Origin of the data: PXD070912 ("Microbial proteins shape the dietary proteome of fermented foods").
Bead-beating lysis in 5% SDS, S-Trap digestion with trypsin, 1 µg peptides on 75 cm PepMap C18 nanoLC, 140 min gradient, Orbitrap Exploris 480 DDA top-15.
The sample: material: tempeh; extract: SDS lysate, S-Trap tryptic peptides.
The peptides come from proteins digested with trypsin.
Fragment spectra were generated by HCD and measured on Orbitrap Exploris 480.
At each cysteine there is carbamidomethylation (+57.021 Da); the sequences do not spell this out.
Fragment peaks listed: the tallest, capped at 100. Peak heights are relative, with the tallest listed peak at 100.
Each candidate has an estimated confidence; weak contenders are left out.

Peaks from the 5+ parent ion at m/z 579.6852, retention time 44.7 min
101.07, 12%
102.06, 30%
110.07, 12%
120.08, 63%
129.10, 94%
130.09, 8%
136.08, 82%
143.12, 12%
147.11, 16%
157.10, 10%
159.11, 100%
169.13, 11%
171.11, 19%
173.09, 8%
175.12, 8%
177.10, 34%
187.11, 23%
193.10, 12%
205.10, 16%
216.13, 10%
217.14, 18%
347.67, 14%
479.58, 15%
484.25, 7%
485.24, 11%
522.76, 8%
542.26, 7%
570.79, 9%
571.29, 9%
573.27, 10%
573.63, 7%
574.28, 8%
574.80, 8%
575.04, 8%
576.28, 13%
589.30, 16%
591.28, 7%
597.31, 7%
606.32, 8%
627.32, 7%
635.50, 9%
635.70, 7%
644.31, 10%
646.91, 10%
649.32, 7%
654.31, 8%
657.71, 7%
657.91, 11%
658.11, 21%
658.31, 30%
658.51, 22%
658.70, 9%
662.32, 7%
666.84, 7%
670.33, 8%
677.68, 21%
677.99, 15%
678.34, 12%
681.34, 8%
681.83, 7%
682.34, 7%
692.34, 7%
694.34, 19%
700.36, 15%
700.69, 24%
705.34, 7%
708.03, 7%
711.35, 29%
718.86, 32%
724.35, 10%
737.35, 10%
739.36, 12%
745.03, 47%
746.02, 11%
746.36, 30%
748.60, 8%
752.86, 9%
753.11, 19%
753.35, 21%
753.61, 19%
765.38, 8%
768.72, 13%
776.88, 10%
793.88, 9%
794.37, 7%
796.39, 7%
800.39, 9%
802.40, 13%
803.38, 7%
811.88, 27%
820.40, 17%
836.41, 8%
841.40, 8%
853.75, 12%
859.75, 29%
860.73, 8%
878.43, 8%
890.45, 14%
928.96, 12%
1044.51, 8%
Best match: LGFGDTATTTQQEKRTDHAAAPTEYGK
Probability: 0.99
Not ruled out: none in contention
Modifications: none
Monoisotopic mass: 2893.3842 Da
Error: +1.9 ppm
Bonds covered: 13 of 26
Measured neutral mass: 2893.390 Da
Residues whose order the peaks leave open: L1-G2, G4-D5, T10-D17, H18-A19, P22-T23, E24-G26
Fragment annotation: 129.10 -> y1-H2O+, 136.08 -> imm. Y, 120.08 -> imm. F, 745.03 -> y20+++, 102.06 -> imm. E, 711.35 -> y19+++, 859.75 -> y24+++, 187.11 -> y2-NH3+, 677.68 -> y18+++, 171.11 -> b2+, 694.34 -> y6+, 147.11 -> y1+, 347.67 -> y6++, 576.28 -> p-NH3^5, 768.72 -> y21+++, 802.40 -> y22+++, 110.07 -> imm. H, 101.07 -> imm. Q, 143.12 -> a2+, 573.27 -> b6-H2O+, 644.31 -> b7-H2O+, 800.39 -> b23+++, 522.76 -> y10++, 765.38 -> y7+, 1044.51 -> y10+, 130.09 -> y1-NH3+, 836.41 -> y8+, 662.32 -> b7+, 591.28 -> b6+